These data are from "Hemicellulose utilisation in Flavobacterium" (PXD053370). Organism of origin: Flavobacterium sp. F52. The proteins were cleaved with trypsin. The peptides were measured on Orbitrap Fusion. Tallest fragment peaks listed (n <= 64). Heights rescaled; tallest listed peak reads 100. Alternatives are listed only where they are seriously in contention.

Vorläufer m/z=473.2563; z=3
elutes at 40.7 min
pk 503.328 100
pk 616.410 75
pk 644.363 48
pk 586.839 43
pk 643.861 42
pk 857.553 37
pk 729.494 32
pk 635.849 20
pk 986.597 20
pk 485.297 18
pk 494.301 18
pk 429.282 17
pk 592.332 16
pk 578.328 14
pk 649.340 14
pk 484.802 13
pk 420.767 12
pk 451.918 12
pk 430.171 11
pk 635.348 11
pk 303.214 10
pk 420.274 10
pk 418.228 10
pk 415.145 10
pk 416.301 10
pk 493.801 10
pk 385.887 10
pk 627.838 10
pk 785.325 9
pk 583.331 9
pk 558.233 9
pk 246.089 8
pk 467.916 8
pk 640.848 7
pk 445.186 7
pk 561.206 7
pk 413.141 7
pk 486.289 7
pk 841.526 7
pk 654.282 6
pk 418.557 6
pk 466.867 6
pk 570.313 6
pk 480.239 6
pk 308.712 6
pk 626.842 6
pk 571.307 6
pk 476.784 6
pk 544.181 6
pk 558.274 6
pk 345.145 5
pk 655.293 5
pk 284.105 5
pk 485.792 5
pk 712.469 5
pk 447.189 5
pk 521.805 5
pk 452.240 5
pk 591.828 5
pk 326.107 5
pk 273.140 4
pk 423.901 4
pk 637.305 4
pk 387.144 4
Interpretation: MNWEQLLSLKR
Match probability: 0.99
Mods: none
Molecular formula: C63H104N18O17S
Monoisotopic mass: 1416.7548 Da
Precursor error: -5.4 ppm
Explained intensity: 65%
Cleavages seen: 9 of 10
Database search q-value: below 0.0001
Measured neutral mass: 1416.747 Da
Fragment annotation:
246.089  b2
303.214  y2
308.712  y5++
415.145  b3-NH3
416.301  y3
420.274  y7-H2O++
420.767  y7-NH3++
429.282  y7++
430.171  internal NWE
484.802  y8-H2O++
493.801  y8++
503.328  y4
544.181  b4-NH3
561.206  b4
578.328  y9-NH3++
586.839  y9++
616.410  y5
635.348  y10-NH3++
643.861  y10++
644.363  y10++ 13C
712.469  y6-NH3
729.494  y6
785.325  b6-NH3
857.553  y7
986.597  y8